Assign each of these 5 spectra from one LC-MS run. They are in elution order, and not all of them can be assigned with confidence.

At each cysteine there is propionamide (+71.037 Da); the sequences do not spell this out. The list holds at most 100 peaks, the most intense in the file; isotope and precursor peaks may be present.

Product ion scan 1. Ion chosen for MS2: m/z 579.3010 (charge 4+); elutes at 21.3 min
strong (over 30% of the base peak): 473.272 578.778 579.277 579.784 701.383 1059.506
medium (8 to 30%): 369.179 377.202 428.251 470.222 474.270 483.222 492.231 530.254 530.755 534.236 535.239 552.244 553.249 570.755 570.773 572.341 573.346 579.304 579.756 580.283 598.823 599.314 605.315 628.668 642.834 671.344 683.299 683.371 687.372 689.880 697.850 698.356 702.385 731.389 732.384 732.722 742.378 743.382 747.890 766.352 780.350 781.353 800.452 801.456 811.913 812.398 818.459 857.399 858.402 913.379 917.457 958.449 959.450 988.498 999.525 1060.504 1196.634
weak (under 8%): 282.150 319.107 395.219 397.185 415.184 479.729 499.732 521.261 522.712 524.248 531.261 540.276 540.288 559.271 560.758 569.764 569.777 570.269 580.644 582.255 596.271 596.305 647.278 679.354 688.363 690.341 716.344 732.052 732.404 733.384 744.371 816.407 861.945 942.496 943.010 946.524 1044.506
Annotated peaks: no ion series assigned
ID: no reliable match

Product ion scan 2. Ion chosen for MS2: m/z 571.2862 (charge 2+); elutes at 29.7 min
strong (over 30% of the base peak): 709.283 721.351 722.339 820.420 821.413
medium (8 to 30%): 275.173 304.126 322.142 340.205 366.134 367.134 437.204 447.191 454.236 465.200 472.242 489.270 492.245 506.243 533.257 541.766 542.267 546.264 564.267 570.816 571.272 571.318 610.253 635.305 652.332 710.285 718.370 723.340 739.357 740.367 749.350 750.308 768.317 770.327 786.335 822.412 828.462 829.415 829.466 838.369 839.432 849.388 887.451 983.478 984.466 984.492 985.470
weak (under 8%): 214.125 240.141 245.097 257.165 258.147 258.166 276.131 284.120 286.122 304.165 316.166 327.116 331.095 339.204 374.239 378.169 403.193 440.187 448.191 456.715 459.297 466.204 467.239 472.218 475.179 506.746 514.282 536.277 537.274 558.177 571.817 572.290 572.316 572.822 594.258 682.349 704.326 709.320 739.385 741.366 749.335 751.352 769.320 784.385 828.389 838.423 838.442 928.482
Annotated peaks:
| m/z | ion |
|---|---|
| 275.173 | y2 +QK |
| 374.239 | y3 +V |
| 489.270 | y4 +D |
| 652.332 | y5 +Y |
| 721.351 | y6 +S[Dehydrated] |
| 820.420 | y7 +V |
| 983.478 | y8 +Y |
| 492.245 | y8^2 |
| 322.142 | b3 +SAY |
| 768.317 | b7 |
| 258.147 | y2-NH3 |
| 472.242 | y4-NH3 |
| 635.305 | y5-NH3 |
| 704.326 | y6-NH3 |
| 304.126 | b3-H2O |
| 403.193 | b4-H2O |
| 472.218 | b5-H2O |
| 750.308 | b7-H2O |
| 849.388 | b8-H2O |
| 447.191 | int(VS[Dehydrated]YD) |
| 448.191 | int(VS[Dehydrated]YD) iso1 |
| 769.320 | b7 iso1 |
ID: SAYVS[Dehydrated]YDVQK (prob. 0.90)
Precursor error: +11.1 ppm; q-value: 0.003; Protein match: Transmembrane protein 106B (TMEM106B, Q9NUM4); Protein positions: 130-139; Stretches of unproven order: S1-A2, Q9-K10

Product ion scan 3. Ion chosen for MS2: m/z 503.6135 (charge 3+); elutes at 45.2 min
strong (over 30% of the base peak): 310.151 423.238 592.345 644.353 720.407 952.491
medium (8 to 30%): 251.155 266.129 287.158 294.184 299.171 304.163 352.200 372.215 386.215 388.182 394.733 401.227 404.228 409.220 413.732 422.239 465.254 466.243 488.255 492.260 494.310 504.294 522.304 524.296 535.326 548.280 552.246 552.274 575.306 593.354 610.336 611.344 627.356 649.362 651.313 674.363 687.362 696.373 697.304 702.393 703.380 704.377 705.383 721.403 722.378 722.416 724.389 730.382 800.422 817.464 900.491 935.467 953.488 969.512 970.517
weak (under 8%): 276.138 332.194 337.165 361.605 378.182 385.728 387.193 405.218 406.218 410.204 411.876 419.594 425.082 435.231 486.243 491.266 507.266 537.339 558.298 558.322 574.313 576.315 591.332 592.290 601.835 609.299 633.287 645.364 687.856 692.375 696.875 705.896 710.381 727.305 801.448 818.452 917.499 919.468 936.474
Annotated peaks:
| m/z | ion |
|---|---|
| 294.184 | y2 +FK |
| 422.239 | y3 +Q |
| 535.326 | y4 +L |
| 592.345 | y5 +G |
| 720.407 | y6 +Q |
| 817.464 | y7 +P |
| 900.491 | y8 +T[Dehydrated] |
| 409.220 | b4 |
| 522.304 | b5 +L |
| 692.375 | b7 +ST[Dehydrated] |
| 917.499 | b9 +PQ |
| 404.228 | y3-H2O |
| 405.218 | y3-NH3 |
| 703.380 | y6-NH3 |
| 352.200 | y6-NH3^2 |
| 800.422 | y7-NH3 |
| 969.512 | y9-H2O |
| 610.336 | y11-H2O^2 |
| 696.373 | y13-H2O^2 |
| 591.332 | b6-H2O |
| 674.363 | b7-H2O |
| 386.215 | b8-H2O^2 |
| 494.310 | a5 |
| 299.171 | int(QGL) |
| 310.151 | int(ATH) |
| 423.238 | int(ATHL) |
| 593.354 | y5 iso1 |
| 696.875 | y13-H2O^2 iso1 |
| 970.517 | y9-H2O iso1 |
ID: VATHLST[Dehydrated]PQGLQFK (prob. 0.70) / VATHLS[Dehydrated]TPQGLQFK (prob. 0.20)
Same sequence; the site is what is uncertain.
Protein match: Tenascin-R (TNR, Q92752); Protein positions: 411-424

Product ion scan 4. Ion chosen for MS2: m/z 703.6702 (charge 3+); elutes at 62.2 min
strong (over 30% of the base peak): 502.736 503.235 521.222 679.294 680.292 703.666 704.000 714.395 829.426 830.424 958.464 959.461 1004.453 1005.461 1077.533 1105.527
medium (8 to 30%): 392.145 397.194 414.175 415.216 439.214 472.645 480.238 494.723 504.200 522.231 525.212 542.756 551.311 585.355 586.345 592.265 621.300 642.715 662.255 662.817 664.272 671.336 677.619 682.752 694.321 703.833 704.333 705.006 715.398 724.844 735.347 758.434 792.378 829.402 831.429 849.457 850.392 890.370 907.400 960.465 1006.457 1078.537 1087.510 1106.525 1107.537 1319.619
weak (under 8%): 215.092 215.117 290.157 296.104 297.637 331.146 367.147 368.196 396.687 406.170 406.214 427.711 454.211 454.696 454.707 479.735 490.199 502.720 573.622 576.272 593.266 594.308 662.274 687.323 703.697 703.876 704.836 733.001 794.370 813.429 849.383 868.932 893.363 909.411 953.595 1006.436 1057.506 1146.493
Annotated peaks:
| m/z | ion |
|---|---|
| 521.222 | y4 |
| 592.265 | y5 +A |
| 679.294 | y6 +S |
| 792.378 | y7 +L |
| 396.687 | y7^2 |
| 907.400 | y8 +D |
| 454.211 | y8^2 |
| 1004.453 | y9 +P |
| 502.736 | y9^2 |
| 576.272 | y10^2 +F |
| 585.355 | b5 |
| 714.395 | b6 +E |
| 829.426 | b7 +D |
| 415.216 | b7^2 |
| 958.464 | b8 +E |
| 479.735 | b8^2 |
| 1105.527 | b9 +F |
| 504.200 | y4-NH3 |
| 662.255 | y6-NH3 |
| 331.146 | y6-H2O^2 |
| 890.370 | y8-NH3 |
| 406.214 | b7-H2O^2 |
| 1087.510 | b9-H2O |
| 1077.533 | a9 |
| 703.666 | parent^3 |
| 392.145 | int(DEF) |
| 621.300 | int(PDLSAH) |
| 503.235 | y9^2 iso1 |
| 593.266 | y5 iso1 |
| 680.292 | y6 iso1 |
| 715.398 | b6 iso1 |
| 830.424 | b7 iso1 |
| 831.429 | b7 iso2 |
| 959.461 | b8 iso1 |
| 960.465 | b8 iso2 |
| 1005.461 | y9 iso1 |
| 1006.457 | y9 iso2 |
| 1078.537 | a9 iso1 |
| 1106.525 | b9 iso1 |
| 1107.537 | b9 iso2 |
ID: LRFPAEDEFPDLSAHNNH (prob. 0.99)
Precursor error: +8.3 ppm; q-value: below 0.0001; Protein match: Creatine kinase B-type (CKB, P12277); Protein positions: 12-29; Peptide ends: one end was not made by the enzyme; Stretches of unproven order: L1-A5, H15-H18

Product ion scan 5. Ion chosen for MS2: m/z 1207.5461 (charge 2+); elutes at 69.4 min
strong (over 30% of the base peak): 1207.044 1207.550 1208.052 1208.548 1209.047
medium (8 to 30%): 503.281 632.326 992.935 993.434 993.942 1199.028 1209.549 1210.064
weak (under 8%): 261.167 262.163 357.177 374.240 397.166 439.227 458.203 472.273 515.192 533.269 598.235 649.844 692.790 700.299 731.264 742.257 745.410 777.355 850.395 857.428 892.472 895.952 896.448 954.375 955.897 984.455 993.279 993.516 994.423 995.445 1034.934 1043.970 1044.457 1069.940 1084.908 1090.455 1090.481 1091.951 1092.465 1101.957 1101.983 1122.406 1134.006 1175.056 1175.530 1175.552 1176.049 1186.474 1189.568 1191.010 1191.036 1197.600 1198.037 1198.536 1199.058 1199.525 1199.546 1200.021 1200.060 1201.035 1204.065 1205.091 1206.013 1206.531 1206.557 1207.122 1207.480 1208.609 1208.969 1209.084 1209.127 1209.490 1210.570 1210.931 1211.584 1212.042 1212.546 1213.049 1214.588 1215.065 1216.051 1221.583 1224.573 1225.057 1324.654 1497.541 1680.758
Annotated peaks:
| m/z | ion |
|---|---|
| 374.240 | y3 +INK |
| 503.281 | y4 +E |
| 632.326 | y5 +E |
| 745.410 | y6 +L |
| 892.472 | y7 +F |
| 993.516 | y8 +T |
| 992.935 | y16^2 |
| 1090.455 | b9 |
| 1034.934 | y17-NH3^2 |
| 1091.951 | y18-H2O^2 |
| 1186.474 | b10-H2O |
| 1175.056 | parent-CH4SO^2 |
| 1198.037 | parent-H2O^2 |
| 1207.044 | parent^2 |
| 357.177 | int(EIN) |
| 515.192 | int(PCNE) |
| 993.434 | y16^2 iso1 |
| 993.942 | y16^2 iso2 |
| 1175.552 | parent-CH4SO^2 iso1 |
| 1176.049 | parent-CH4SO^2 iso2 |
| 1198.536 | parent-H2O^2 iso1 |
| 1199.028 | parent-H2O^2 iso2 |
| 1199.525 | parent-H2O^2 iso3 |
| 1207.550 | parent^2 iso1 |
| 1208.052 | parent^2 iso2 |
| 1208.548 | parent^2 iso3 |
ID: IVDTPCNEM[Oxidation]NTDTFLEEINK isolated at M+1 (prob. 0.80) / something unlisted (prob. 0.20)

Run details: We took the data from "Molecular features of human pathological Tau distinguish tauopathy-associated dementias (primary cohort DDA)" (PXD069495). Sample origin: Homo sapiens. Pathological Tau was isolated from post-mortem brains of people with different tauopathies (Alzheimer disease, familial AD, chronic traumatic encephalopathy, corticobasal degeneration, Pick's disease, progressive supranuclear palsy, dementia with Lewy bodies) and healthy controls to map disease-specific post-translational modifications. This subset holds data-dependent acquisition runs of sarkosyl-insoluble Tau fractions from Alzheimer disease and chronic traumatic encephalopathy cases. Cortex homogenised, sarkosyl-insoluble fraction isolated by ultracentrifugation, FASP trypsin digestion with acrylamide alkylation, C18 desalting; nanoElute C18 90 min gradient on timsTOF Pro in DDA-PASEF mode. Sample conditions: material: cerebral cortex; clinical group: chronic traumatic encephalopathy; extract: sarkosyl-insoluble fraction. Protease: trypsin. Spectrometer: timsTOF Pro.